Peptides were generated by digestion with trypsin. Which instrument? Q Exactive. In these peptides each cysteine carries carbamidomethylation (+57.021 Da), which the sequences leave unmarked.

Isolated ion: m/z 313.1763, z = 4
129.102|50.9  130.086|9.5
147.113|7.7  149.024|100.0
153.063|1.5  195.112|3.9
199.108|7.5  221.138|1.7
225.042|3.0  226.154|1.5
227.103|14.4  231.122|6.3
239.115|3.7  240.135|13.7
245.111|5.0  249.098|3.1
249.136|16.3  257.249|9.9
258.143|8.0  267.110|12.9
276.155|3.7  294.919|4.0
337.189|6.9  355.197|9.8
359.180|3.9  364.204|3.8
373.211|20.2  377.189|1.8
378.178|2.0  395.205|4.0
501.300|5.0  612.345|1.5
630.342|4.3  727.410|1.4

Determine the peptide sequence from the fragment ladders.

The precursor m/z of 313.1763 at charge 4+ translates to a neutral mass of 1248.676 Da.

y series, C-terminal end first, starting from the mass of water plus a proton (19.018):
y1 147.113: +128.095 = K
y2 276.155: +129.042 = E
y3 373.211: +97.056 = P
y4 501.300: +128.089 = K
y5 630.342: +129.042 = E
y6 727.410: +97.068 = P
The whole peptide (MH+) lies 522.27 above the last y ion, matching a gap of unknown composition

Partial sequence: [522.27 Da]PEKPEK.

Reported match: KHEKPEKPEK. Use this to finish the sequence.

- KHEK: calculated 522.291, observed 522.27
Its calculated mass is 1248.683 Da, and the precursor gives 1248.676.

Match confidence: 0.99
Identified fragments: 147.113 -> y1 | 276.155 -> y2 | 373.211 -> y3 | 501.300 -> y4 | 630.342 -> y5 | 727.410 -> y6 | 364.204 -> y6++ | 395.205 -> b3 | 129.102 -> y1-H2O | 130.086 -> y1-NH3 | 258.143 -> y2-H2O | 355.197 -> y3-H2O | 612.345 -> y5-H2O | 249.136 -> b2-NH3 | 377.189 -> b3-H2O | 378.178 -> b3-NH3